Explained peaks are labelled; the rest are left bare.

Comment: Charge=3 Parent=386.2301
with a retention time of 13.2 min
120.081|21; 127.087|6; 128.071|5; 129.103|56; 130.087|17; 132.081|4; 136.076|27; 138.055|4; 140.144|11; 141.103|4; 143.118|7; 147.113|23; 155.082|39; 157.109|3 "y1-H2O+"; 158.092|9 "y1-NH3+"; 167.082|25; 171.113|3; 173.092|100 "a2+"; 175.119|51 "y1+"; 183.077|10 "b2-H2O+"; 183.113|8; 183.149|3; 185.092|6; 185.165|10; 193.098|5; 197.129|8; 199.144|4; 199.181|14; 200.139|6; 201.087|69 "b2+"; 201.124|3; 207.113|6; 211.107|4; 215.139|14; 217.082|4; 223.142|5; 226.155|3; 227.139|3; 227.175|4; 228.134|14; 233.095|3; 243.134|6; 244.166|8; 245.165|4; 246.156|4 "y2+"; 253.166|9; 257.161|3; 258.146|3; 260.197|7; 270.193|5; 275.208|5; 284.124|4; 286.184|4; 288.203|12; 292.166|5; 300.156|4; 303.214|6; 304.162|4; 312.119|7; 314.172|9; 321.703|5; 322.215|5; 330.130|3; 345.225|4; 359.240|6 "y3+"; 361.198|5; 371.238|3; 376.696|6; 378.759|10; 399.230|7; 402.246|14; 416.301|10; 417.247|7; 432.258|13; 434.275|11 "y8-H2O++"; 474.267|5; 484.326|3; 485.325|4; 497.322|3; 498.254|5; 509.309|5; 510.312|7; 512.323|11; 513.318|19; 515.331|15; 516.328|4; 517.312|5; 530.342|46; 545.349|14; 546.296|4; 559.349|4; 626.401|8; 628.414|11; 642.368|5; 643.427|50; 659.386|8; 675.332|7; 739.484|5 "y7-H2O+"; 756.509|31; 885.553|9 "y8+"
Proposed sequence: EAAQTAIIIAR, probability 0.40; alternatively EIAEAKQIVR, probability 0.15
Different peptides fit this precursor.
Neutral mass: 1155.668 Da

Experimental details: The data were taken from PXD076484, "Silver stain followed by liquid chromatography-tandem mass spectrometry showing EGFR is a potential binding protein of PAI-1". The sample analysed here came from Homo sapiens. Conditions of this sample: strain: Panc-1; material: pancreatic ductal adenocarcinoma cells; treatment: pull-down with bait Flag-PAI-1; extract: anti-Flag immunoprecipitate. The proteins underwent trypsin digestion. Fragmentation was carried out by HCD, with Q Exactive Plus as the instrument.